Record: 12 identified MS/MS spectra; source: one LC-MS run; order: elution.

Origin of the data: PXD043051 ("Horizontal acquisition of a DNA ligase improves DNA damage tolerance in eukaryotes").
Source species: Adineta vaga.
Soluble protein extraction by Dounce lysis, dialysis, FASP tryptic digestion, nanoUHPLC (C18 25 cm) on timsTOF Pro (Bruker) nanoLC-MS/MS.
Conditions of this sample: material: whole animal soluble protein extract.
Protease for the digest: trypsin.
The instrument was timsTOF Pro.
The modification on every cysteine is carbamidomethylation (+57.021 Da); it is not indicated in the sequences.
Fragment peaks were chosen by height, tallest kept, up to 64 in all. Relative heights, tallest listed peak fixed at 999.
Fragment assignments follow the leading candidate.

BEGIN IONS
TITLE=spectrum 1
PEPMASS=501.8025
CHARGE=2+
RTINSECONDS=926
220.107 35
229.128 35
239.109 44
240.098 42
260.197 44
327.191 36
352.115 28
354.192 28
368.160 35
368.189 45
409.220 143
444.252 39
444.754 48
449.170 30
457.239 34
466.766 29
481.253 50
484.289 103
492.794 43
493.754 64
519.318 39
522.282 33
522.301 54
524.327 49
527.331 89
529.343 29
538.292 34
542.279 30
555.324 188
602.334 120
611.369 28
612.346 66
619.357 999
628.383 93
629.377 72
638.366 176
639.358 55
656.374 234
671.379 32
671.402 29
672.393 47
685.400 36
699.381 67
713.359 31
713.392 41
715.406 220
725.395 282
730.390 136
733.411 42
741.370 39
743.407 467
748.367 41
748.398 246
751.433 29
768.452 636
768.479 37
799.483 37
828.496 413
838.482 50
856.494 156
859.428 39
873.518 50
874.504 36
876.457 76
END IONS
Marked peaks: 260.197 = y2 +LK | 519.318 = y5 +ATS | 733.411 = y7 +DV | 484.289 = b4 | 555.324 = b5 +A | 656.374 = b6 +T | 743.407 = b7 +S | 856.494 = b8 +L | 715.406 = y7-H2O | 368.189 = b3-NH3 | 638.366 = b6-H2O | 725.395 = b7-H2O | 838.482 = b8-H2O | 527.331 = a5 | 628.383 = a6 | 828.496 = a8 | 492.794 = precursor-H2O 2+
Best match: LRDVATSLK (confident)
Elemental formula: C43H79N13O14; Share of listed intensity explained: 40%; Stretches of unproven order: L1-R2, D3-V4

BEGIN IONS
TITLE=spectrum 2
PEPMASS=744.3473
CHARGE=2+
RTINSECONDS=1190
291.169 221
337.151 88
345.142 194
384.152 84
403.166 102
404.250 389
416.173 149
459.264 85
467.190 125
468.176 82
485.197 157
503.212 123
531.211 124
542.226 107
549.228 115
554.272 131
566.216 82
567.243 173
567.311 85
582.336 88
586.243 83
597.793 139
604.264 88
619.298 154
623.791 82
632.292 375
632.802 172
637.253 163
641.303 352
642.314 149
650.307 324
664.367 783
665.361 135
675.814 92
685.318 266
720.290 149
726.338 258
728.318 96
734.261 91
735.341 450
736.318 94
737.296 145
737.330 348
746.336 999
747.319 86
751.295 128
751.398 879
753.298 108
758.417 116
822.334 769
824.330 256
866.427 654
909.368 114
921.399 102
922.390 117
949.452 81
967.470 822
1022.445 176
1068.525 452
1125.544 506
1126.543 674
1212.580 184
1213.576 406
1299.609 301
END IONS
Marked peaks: 291.169 = y3 +GSK | 404.250 = y4 +L | 567.311 = y5 +Y | 664.367 = y6 +P | 751.398 = y7 +S | 866.427 = y8 +D | 967.470 = y9 +T | 1068.525 = y10 +T | 1125.544 = y11 +G | 1212.580 = y12 +S | 1299.609 = y13 +S | 650.307 = y13 2+ | 737.296 = b8 | 824.330 = b9 +S | 949.452 = y9-H2O | 554.272 = y11-H2O 2+ | 597.793 = y12-H2O 2+ | 641.303 = y13-H2O 2+ | 685.318 = y14-NH3 2+ | 345.142 = b4-H2O | 503.212 = b6-H2O | 604.264 = b7-H2O | 735.341 = precursor-H2O 2+ | 1126.543 = y11 iso1
Best match: TSSSGTTDSPYLGSK (confident)
Elemental formula: C61H98N16O27; Share of listed intensity explained: 54%; Stretches of unproven order: T1-S2, G13-K15

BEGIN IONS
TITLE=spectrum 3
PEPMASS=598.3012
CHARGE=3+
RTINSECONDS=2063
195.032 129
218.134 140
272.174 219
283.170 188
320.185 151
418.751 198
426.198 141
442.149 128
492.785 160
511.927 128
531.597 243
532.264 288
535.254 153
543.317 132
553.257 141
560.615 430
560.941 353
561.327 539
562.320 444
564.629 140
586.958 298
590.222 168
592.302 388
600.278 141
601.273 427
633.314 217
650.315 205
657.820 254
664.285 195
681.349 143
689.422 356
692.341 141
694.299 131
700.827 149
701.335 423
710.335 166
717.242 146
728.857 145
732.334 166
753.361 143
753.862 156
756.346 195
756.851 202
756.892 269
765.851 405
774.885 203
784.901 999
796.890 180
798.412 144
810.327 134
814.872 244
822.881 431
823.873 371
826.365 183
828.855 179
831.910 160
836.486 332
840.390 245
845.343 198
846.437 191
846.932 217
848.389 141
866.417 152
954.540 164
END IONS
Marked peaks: 561.327 = y5 | 689.422 = y6 +K | 836.486 = y7 +F | 418.751 = y7 2+ | 796.890 = y13 2+ | 531.597 = y13 3+ | 840.390 = y14 2+ +S | 810.327 = b7 | 543.317 = y5-H2O | 592.302 = precursor-H2O 3+
Best match: LSHNNDEFFKETLAK (probable)
Elemental formula: C80H121N21O26; Share of listed intensity explained: 18%; Stretches of unproven order: H3-E7, E11-K15

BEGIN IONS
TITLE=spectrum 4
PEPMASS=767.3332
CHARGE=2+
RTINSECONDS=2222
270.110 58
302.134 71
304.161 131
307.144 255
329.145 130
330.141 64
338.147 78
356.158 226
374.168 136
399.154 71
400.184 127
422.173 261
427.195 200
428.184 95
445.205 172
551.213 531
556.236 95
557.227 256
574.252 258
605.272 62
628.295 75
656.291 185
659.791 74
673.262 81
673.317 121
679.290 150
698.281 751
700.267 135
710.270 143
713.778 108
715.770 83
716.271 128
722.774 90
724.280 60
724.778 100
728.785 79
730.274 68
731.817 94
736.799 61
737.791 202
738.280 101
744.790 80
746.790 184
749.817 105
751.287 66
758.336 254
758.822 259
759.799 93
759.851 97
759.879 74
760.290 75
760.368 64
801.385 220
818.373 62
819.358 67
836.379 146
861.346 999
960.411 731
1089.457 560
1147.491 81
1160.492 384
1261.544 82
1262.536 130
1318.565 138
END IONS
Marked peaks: 307.144 = y2 +CK | 422.173 = y3 +D | 551.213 = y4 +E | 698.281 = y5 +F | 861.346 = y6 +Y | 960.411 = y7 +V | 1089.457 = y8 +E | 1160.492 = y9 +A | 1261.544 = y10 +T | 731.817 = y12 2+ +SN | 374.168 = b4 | 445.205 = b5 +A | 574.252 = b6 +E | 673.317 = b7 +V | 836.379 = b8 +Y | 679.290 = y11-H2O 2+ | 356.158 = b4-H2O | 427.195 = b5-H2O | 556.236 = b6-H2O | 557.227 = b6-NH3 | 656.291 = b7-NH3 | 818.373 = b8-H2O | 819.358 = b8-NH3 | 758.822 = precursor-NH3 2+ | 302.134 = int TAE
Best match: ASNTAEVYFEDCK (confident)
Elemental formula: C65H96N16O25S; Share of listed intensity explained: 63%; Stretches of unproven order: S2-N3, C12-K13

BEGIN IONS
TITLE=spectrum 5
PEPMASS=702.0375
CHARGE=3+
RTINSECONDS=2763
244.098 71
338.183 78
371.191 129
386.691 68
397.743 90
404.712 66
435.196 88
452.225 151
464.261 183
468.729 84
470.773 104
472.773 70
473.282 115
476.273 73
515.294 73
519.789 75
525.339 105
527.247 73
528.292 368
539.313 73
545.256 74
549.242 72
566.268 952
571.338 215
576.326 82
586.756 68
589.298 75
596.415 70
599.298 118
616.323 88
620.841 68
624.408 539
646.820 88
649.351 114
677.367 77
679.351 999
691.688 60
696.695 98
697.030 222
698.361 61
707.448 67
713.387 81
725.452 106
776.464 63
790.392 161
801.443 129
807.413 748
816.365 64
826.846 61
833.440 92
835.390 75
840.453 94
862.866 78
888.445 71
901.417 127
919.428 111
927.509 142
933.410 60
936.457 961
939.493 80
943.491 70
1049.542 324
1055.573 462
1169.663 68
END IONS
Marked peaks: 338.183 = y2 +YR | 452.225 = y3 +N | 566.268 = y4 +N | 679.351 = y5 +I | 807.413 = y6 +Q | 936.457 = y7 +E | 468.729 = y7 2+ | 1049.542 = y8 +I | 589.298 = y9 2+ +Q | 646.820 = y10 2+ +D | 790.392 = y13 2+ +VTS | 888.445 = y15 2+ +PV | 525.339 = b5 | 624.408 = b6 +V | 725.452 = b7 +T | 927.509 = b9 +SD | 464.261 = b9 2+ | 1055.573 = b10 +Q | 528.292 = b10 2+ | 649.351 = b12 2+ +IE | 713.387 = b13 2+ +Q | 435.196 = y3-NH3 | 549.242 = y4-NH3 | 919.428 = y7-NH3 | 943.491 = y16-H2O 2+ | 707.448 = b7-H2O | 397.743 = b8-H2O 2+ | 576.326 = b11-NH3 2+ | 596.415 = a6 | 371.191 = int QIE
Best match: LSKPVVTSDQIEQINNYR (confident)
Elemental formula: C91H150N26O31; Share of listed intensity explained: 72%; Stretches of unproven order: L1-K3, P4-V5, Y17-R18

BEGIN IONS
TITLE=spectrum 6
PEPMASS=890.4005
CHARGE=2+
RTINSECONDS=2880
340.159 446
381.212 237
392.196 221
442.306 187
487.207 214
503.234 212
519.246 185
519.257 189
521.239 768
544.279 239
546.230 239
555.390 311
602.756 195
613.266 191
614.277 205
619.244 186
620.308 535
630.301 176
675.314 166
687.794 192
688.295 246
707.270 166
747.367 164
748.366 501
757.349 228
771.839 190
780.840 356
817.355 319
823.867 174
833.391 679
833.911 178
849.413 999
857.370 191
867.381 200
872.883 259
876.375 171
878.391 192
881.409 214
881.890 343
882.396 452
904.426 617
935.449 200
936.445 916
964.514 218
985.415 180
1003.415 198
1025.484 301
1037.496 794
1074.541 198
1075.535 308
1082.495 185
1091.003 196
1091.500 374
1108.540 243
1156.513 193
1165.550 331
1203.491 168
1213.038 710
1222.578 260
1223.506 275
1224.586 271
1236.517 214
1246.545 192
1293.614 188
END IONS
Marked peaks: 381.212 = y3 +YAK | 544.279 = y4 +Y | 833.391 = y7 +SMA | 904.426 = y8 +A | 1074.541 = y10 +GI | 546.230 = b5 | 876.375 = b8 +CGI | 1236.517 = b12 | 817.355 = b15 2+ +YYA | 823.867 = y15-H2O 2+ | 881.890 = precursor-NH3 2+ | 882.396 = precursor-NH3 2+ iso1
Best match: DKGNMCGIASMAYYAK (probable)
Elemental formula: C75H118N20O24S3; Share of listed intensity explained: 20%; Stretches of unproven order: D1-M5, G7-I8, S10-A12, Y14-A15
Further peaks fit a co-eluting peptide: EIDEMNDRLEEAGGATSTQVEMNK [z=3] - 392.196 = y3 | 487.207 = b4 | 521.239 = y4 | 620.308 = y5 | 748.366 = y6 | 849.413 = y7 | 936.445 = y8 | 1003.415 = b8 | 1037.496 = y9 | 1108.540 = y10 | 1165.550 = y11 | 1222.578 = y12 | 1293.614 = y13

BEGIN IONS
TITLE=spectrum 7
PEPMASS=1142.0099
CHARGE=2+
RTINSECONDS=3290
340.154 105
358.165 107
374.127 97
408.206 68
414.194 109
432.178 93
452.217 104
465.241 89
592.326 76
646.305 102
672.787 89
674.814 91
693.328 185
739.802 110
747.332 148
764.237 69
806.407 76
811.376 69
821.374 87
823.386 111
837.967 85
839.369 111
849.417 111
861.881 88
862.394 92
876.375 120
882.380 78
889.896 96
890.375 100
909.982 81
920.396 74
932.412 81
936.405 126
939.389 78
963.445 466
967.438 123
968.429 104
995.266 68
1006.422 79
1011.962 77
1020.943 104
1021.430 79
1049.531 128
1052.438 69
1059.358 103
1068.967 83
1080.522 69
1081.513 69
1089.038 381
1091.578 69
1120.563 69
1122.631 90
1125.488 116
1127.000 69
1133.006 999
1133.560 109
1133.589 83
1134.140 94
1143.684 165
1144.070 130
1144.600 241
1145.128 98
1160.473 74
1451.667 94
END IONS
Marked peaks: 693.328 = y5 | 806.407 = y6 +I | 889.896 = y15 2+ | 963.445 = y16 2+ +F | 1020.943 = y17 2+ +D | 358.165 = b3 +ELD | 821.374 = b8 | 936.405 = b9 +D | 1068.967 = b18 2+ | 1011.962 = y17-H2O 2+ | 340.154 = b3-H2O | 1133.006 = precursor-H2O 2+
Best match: ELDFGTTGDHMLCIEECKK (probable)
Elemental formula: C95H151N25O34S3; Share of listed intensity explained: 32%; Source protein: T-complex protein 1 subunit epsilon (EDS130_LOCUS21470, A0A814R956); Stretches of unproven order: E1-L2, G5-G8, H10-C13, E15-K18

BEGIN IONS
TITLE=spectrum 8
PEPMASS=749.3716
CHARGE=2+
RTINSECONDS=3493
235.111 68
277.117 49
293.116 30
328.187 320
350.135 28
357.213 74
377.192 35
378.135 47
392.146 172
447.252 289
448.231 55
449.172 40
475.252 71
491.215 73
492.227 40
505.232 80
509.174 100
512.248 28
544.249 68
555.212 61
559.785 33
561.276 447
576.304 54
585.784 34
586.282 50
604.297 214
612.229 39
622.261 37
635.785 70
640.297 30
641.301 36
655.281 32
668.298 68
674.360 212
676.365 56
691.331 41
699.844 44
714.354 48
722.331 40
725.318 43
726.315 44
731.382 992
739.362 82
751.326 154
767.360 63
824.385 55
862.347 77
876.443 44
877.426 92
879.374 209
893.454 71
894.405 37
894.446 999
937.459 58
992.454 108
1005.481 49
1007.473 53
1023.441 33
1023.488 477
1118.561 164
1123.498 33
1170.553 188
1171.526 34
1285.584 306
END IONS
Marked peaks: 561.276 = y5 | 674.360 = y6 +I | 731.382 = y7 +G | 894.446 = y8 +Y | 1023.488 = y9 +E | 512.248 = y9 2+ | 1170.553 = y10 +F | 585.784 = y10 2+ | 1285.584 = y11 +D | 699.844 = y12 2+ +L | 328.187 = b3 +VLD | 475.252 = b4 +F | 604.297 = b5 +E | 767.360 = b6 +Y | 824.385 = b7 +G | 544.249 = y5-NH3 | 714.354 = y7-NH3 | 877.426 = y8-NH3 | 1005.481 = y9-H2O | 691.331 = y12-NH3 2+ | 576.304 = a5 | 277.117 = int FE | 293.116 = int EY | 350.135 = int EYG | 392.146 = int DFE | 505.232 = int LDFE | 555.212 = int DFEY
Best match: VLDFEYGINTGNR (confident)
Elemental formula: C66H100N18O22; Share of listed intensity explained: 67%; Stretches of unproven order: N9-R13

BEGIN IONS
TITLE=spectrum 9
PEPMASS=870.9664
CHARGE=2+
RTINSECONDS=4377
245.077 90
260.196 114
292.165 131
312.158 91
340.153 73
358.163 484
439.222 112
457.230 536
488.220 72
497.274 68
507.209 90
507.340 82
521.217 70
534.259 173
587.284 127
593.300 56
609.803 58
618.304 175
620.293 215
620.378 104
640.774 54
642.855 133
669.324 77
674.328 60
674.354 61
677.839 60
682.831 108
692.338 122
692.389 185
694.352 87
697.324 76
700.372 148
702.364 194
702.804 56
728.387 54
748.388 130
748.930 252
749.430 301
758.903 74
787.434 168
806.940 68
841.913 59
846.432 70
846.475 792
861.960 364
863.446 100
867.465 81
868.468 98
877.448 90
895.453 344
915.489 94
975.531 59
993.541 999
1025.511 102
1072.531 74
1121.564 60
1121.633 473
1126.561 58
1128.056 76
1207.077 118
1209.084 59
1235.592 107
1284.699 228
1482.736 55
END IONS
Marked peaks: 260.196 = y2 +LK | 620.378 = y5 +NFV | 749.430 = y6 +E | 846.475 = y7 +P | 993.541 = y8 +F | 497.274 = y8 2+ | 1121.633 = y9 +K | 1284.699 = y10 +Y | 642.855 = y10 2+ | 692.389 = y11 2+ +V | 748.930 = y12 2+ +L | 245.077 = b2 +ED | 358.163 = b3 +L | 457.230 = b4 +V | 620.293 = b5 +Y | 748.388 = b6 +K | 895.453 = b7 +F | 1121.564 = b9 +PE | 1235.592 = b10 +N | 618.304 = b10 2+ | 975.531 = y8-H2O | 340.153 = b3-H2O | 439.222 = b4-H2O | 877.448 = b7-H2O | 682.831 = b11-H2O 2+ | 867.465 = a7 | 861.960 = precursor-H2O 2+ | 292.165 = int YK | 587.284 = int PENFV
Best match: EDLVYKFPENFVLK (confident)
Elemental formula: C84H125N17O23; Share of listed intensity explained: 70%; Source protein: Uncharacterized protein (EDS130_LOCUS13029, A0A814DZV9); Stretches of unproven order: E1-D2, F11-V12, L13-K14

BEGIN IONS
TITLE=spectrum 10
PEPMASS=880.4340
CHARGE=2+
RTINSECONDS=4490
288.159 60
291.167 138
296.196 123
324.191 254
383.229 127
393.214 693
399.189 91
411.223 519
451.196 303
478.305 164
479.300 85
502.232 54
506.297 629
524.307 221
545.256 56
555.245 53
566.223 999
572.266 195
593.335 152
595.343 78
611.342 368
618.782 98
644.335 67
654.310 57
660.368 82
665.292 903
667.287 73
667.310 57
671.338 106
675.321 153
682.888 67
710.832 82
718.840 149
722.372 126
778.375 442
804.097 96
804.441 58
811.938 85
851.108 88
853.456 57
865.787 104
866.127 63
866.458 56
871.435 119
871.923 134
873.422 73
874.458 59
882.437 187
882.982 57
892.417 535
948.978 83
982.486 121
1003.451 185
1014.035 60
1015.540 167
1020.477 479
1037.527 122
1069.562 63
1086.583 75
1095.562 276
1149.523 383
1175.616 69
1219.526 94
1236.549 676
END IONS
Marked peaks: 291.167 = y3 +SGK | 451.196 = y4 +C | 566.223 = y5 +D | 665.292 = y6 +V | 778.375 = y7 +L | 892.417 = y8 +N | 1020.477 = y9 +Q | 1149.523 = y10 +E | 1236.549 = y11 +S | 618.782 = y11 2+ | 675.321 = y12 2+ +L | 718.840 = y13 2+ +S | 324.191 = b3 +[Gln->pyro-Glu]-QLV | 411.223 = b4 +S | 524.307 = b5 +L | 611.342 = b6 +S | 982.486 = b9 +EQN | 1095.562 = b10 +L | 1003.451 = y9-NH3 | 502.232 = y9-NH3 2+ | 1219.526 = y11-NH3 | 393.214 = b4-H2O | 506.297 = b5-H2O | 722.372 = b7-H2O | 296.196 = a3 | 383.229 = a4 | 871.923 = precursor-NH3 2+
Best match: [Gln->pyro-Glu]-QLVSLSEQNLVDCSGK (confident)
Elemental formula: C73H122N20O28S; Share of listed intensity explained: 74%; Stretches of unproven order: Q1-V3, S14-K16

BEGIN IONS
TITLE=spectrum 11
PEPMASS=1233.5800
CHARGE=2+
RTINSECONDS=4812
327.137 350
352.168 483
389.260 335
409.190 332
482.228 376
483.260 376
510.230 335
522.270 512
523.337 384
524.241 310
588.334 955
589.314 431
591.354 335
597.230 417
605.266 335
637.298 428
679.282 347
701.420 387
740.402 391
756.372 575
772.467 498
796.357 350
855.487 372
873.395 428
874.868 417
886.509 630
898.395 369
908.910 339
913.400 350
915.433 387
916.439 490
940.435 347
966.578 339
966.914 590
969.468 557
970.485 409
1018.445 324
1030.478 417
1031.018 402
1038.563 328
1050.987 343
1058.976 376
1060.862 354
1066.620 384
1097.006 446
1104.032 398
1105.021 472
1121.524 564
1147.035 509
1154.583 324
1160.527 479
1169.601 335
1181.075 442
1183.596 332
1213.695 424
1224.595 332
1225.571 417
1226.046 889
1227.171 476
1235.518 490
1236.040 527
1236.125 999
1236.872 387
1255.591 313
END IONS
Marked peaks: 588.334 = y5 | 701.420 = y6 +I | 772.467 = y7 +A | 886.509 = y8 +N | 915.433 = y16 2+ | 409.190 = b4 | 522.270 = b5 +I | 637.298 = b6 +D | 913.400 = b8 +FE | 1160.527 = b21 2+ | 1183.596 = y11-NH3 | 874.868 = b16-NH3 2+ | 966.914 = b18-NH3 2+ | 1224.595 = precursor-H2O 2+ | 352.168 = int FGF
Best match: GFGFIDFESHEDAQNAIAELQK (probable)
Elemental formula: C110H160N28O37; Share of listed intensity explained: 26%; Stretches of unproven order: G1-F4, F7-E8, S9-Q14, A18-Q21

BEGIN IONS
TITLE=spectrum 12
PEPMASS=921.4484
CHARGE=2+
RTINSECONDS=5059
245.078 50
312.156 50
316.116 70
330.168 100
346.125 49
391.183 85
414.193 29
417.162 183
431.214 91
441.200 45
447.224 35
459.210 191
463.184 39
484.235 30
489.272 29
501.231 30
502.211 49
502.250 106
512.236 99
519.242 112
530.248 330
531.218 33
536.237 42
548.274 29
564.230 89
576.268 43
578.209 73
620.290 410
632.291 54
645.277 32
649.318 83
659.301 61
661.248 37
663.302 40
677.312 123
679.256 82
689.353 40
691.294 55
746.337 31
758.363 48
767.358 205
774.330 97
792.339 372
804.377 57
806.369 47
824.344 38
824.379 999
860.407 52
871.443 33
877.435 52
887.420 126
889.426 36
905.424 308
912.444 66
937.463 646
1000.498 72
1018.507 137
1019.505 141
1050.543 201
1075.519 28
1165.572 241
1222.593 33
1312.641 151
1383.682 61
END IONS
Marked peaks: 391.183 = y3 +DEK | 519.242 = y4 +Q | 620.290 = y5 +T | 767.358 = y6 +F | 824.379 = y7 +G | 937.463 = y8 +L | 1050.543 = y9 +I | 1165.572 = y10 +D | 1312.641 = y11 +F | 1383.682 = y12 +A | 330.168 = b3 +LTD | 459.210 = b4 +E | 530.248 = b5 +A | 677.312 = b6 +F | 792.339 = b7 +D | 905.424 = b8 +I | 1018.507 = b9 +L | 1075.519 = b10 +G | 1222.593 = b11 +F | 501.231 = y4-H2O | 502.211 = y4-NH3 | 806.369 = y7-H2O | 312.156 = b3-H2O | 441.200 = b4-H2O | 512.236 = b5-H2O | 659.301 = b6-H2O | 774.330 = b7-H2O | 887.420 = b8-H2O | 1000.498 = b9-H2O | 431.214 = a4 | 502.250 = a5 | 649.318 = a6 | 877.435 = a8 | 912.444 = precursor-H2O 2+ | 245.078 = int DE | 316.116 = int DEA | 346.125 = int TDE | 417.162 = int TDEA | 447.224 = int AFDI | 463.184 = int DEAF | 489.272 = int FDIL | 1019.505 = b9 iso1
Best match: LTDEAFDILGFTQDEK (confident)
Elemental formula: C82H124N18O30; Share of listed intensity explained: 86%; Stretches of unproven order: L1-D3, D14-K16